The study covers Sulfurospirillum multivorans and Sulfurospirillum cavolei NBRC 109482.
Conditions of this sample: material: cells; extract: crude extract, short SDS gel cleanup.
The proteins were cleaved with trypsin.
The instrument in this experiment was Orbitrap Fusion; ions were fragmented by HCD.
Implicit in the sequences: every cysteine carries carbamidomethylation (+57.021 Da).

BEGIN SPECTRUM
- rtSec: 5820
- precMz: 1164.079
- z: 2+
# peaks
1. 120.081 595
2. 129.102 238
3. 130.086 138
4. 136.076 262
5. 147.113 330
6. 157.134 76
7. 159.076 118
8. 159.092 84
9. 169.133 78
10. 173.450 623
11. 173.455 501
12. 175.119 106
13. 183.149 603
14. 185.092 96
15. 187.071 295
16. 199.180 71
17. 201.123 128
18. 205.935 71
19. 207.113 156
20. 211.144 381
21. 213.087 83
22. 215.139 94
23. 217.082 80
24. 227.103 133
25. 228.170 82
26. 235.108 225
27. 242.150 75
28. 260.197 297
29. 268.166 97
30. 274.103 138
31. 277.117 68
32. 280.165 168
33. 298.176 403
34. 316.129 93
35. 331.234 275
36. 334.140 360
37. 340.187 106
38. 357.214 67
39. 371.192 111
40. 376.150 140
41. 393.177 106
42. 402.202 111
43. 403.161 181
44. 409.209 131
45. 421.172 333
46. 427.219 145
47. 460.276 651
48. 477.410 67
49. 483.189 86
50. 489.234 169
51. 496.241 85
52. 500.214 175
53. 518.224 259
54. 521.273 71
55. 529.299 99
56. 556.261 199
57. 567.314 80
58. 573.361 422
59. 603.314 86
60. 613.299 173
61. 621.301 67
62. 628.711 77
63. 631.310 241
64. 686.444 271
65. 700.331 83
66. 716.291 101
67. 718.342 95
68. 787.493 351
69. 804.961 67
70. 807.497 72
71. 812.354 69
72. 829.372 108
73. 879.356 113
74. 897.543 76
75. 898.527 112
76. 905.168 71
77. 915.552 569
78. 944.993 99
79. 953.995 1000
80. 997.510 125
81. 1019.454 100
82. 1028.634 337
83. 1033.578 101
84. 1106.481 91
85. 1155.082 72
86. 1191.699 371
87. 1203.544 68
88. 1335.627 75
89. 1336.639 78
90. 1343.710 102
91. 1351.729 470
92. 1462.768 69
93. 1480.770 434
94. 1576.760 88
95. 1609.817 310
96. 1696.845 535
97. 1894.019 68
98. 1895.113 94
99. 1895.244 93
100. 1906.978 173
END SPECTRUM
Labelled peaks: y1 +K (147.11) | y2 +I (260.20) | y3 +A (331.23) | y4 +E (460.28) | y5 +I (573.36) | y6 +L (686.44) | y7 +T (787.49) | y8 +Q (915.55) | y9 +I (1028.63) | y10 +Y (1191.70) | y11 +C (1351.73) | y12 +E (1480.77) | y13 +E (1609.82) | y14 +S (1696.85) | y16 +PI (1906.98) | y16++ (954.00) | y17++ +S (997.51) | b2 +GE (187.07) | b3 +F (334.14) | b4 +S (421.17) | b5 +P (518.22) | b6 +I (631.31) | b7 +S (718.34) | y1-H2O (129.10) | y1-NH3 (130.09) | y8-H2O (897.54) | y8-NH3 (898.53) | y12-H2O (1462.77) | y16-H2O++ (944.99) | b3-H2O (316.13) | b4-H2O (403.16) | b5-H2O (500.21) | b6-H2O (613.30) | b7-H2O (700.33) | b8-H2O (829.37) | a2 (159.08) | a4 (393.18) | a6 (603.31) | parent-H2O++ (1155.08) | int PI-CO (183.15) | int SP (185.09) | int IS (201.12) | int FS-CO (207.11) | int PI (211.14) | int TL (215.14) | int SE (217.08) | int FS (235.11) | int IQ (242.15) | int EF (277.12) | int SPI-H2O (280.17) | int SPI (298.18) | int PISE (427.22) | int PISEE (556.26) | int PISEEC (716.29) | F immonium (120.08) | Y immonium (136.08)
Interpretation: GEFSPISEECYIQTLIEAIK
Chance of being right: 99%
Monoisotopic mass: 2326.1403 Da
Share of listed intensity explained: 74%
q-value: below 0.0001
Protein's organism: Sulfurospirillum multivorans
Neutral mass: 2326.143 Da
Order not shown by the fragments: G1-E2